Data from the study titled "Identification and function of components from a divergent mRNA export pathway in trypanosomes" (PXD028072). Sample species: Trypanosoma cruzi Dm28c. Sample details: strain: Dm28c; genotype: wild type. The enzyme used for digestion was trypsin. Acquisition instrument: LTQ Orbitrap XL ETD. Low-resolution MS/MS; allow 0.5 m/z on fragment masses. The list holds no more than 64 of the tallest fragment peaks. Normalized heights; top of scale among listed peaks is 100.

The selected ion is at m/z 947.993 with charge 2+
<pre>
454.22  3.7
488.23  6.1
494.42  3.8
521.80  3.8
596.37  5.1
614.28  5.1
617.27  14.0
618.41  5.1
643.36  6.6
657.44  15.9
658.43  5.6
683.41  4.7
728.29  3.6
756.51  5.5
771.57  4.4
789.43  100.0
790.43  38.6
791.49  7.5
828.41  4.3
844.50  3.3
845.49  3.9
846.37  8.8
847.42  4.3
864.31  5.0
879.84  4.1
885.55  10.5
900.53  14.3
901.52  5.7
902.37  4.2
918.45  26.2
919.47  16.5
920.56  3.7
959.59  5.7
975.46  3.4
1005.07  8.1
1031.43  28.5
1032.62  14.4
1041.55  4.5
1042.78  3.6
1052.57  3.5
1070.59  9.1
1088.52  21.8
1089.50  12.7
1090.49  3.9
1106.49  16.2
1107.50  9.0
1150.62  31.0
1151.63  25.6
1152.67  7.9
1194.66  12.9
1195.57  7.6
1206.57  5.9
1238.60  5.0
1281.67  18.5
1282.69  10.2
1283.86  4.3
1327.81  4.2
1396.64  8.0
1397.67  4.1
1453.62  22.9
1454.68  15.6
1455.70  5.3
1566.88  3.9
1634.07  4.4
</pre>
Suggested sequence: LGGTLGDSYLEPGFLLDK
Assignment confidence: near certain
Other candidates: none
Monoisotopic mass: 1893.9724 Da
Explained intensity: 66%
Bond coverage: 9 of 17
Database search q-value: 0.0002
Protein match: CCT-beta (TCDM_04540, V5BL37)
Taxon: Trypanosoma cruzi
Residues the ladder does not order: L1-T4, P12-F14, L15-K18
Peak identities:
488.23  y4
789.43  y7
918.45  y8
1031.43  y9
1194.66  y10
1281.67  y11
1396.64  y12
1453.62  y13
1566.88  y14
614.28  b7
864.31  b9
1106.49  b11
617.27  y5-H2O
900.53  y8-H2O
596.37  b7-H2O
683.41  b8-H2O
846.37  b9-H2O
959.59  b10-H2O
1088.52  b11-H2O
790.43  y7 isotope
847.42  b9-H2O isotope
919.47  y8 isotope
1032.62  y9 isotope
1089.50  b11-H2O isotope
1107.50  b11 isotope
1195.57  y10 isotope
1282.69  y11 isotope
1397.67  y12 isotope
1454.68  y13 isotope